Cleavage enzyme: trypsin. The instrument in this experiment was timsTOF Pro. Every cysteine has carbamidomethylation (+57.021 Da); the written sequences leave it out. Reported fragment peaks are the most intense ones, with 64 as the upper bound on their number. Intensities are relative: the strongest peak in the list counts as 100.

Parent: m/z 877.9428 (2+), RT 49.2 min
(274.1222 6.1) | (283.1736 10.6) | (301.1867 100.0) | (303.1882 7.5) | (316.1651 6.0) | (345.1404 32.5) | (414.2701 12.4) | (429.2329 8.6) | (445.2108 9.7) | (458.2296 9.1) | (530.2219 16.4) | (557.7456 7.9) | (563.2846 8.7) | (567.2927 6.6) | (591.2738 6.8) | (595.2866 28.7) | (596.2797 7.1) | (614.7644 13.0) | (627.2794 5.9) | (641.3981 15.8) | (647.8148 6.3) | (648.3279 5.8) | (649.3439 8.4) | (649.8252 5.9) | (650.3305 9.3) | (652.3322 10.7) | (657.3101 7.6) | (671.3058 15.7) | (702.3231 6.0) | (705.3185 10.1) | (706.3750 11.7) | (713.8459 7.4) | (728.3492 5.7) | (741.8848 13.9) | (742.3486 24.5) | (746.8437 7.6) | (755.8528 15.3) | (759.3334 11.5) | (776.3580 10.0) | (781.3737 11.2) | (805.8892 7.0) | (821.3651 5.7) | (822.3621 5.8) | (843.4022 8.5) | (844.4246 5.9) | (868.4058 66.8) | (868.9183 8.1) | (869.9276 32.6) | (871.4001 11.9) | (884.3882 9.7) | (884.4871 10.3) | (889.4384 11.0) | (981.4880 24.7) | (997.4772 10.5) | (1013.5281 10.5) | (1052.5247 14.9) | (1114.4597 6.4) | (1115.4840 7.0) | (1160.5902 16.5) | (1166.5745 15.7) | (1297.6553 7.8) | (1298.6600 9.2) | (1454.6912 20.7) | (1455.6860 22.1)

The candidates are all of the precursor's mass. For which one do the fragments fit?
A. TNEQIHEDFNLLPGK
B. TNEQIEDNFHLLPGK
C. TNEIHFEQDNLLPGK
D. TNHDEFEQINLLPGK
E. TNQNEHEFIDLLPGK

C fits best.

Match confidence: almost certain, 99%
Peak assignments: y3 (301.1867), b3 (345.1404), y4 (414.2701), b4 (458.2296), b9(2+) (557.7456), a5 (567.2927), b5 (595.2866), b10(2+) (614.7644), y6 (641.3981), b11(2+) (671.3058), b6 (742.3486), a7 (843.4022), b7 (871.4001), y8 (884.4871), y9 (1013.5281), y10 (1160.5902), y11 (1297.6553), y11 M+1 (1298.6600), b12 (1454.6912), b12 M+1 (1455.6860)